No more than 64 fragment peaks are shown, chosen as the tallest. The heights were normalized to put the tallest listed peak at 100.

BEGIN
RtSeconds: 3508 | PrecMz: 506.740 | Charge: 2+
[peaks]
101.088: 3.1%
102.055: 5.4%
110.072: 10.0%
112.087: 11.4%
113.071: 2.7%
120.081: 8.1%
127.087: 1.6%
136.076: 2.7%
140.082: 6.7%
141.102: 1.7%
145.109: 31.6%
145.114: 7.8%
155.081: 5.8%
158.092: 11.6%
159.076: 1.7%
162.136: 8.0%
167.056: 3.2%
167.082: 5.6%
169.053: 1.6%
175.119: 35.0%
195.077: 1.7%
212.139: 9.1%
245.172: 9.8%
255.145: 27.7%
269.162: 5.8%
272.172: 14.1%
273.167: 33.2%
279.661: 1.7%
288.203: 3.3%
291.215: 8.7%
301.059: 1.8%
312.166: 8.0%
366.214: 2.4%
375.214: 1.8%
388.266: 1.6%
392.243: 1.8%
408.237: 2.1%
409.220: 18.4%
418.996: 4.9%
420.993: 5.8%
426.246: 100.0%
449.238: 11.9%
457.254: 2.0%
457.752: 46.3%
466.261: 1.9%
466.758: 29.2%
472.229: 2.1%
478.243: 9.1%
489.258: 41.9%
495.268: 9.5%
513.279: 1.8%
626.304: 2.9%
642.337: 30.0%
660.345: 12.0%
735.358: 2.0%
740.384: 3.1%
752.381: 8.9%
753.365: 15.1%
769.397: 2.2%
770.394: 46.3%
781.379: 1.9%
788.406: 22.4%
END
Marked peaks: 112.087 imm(R-NH3); 120.081 imm(F); 127.087 int PG-CO; 145.109 whole tag; 155.081 int PG; 158.092 y_1-NH3; 175.119 y_1; 245.172 a_1; 255.145 y_2-NH3; 272.172 y_2; 273.167 b_1; 312.166 y_3-NH3; 392.243 a_2; 408.237 y_4-H2O; 409.220 y_4-NH3; 426.246 y_4; 457.752 parent-H3PO4++; 489.258 b_3-H3PO4; 495.268 y_5-H3PO4; 642.337 y_6-H3PO4; 740.384 b_6-H3PO4
Shortlist:
- (+144.10)-QFS(+79.97)PGPR (near certain, 99%)
Modifications: an iTRAQ 4-plex tag on the N-terminus and phosphorylation on S3; Molecular formula: C39[13C]3H66N12[15N]O14P; Calculated monoisotopic mass: 1011.4661 Da; Cleavages seen: 4 of 6; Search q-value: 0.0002; Source protein: Neurobeachin (Nbea, Q9EPN1); Protein positions: 1309-1315; Neutral mass: 1011.465 Da

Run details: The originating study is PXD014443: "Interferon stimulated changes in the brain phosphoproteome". The sample was taken from Mus musculus. Conditions of this sample: material: primary astrocytes; extract: singly phosphorylated peptides; fraction: 2. The proteins were cleaved with trypsin. The measurements were made on Q Exactive.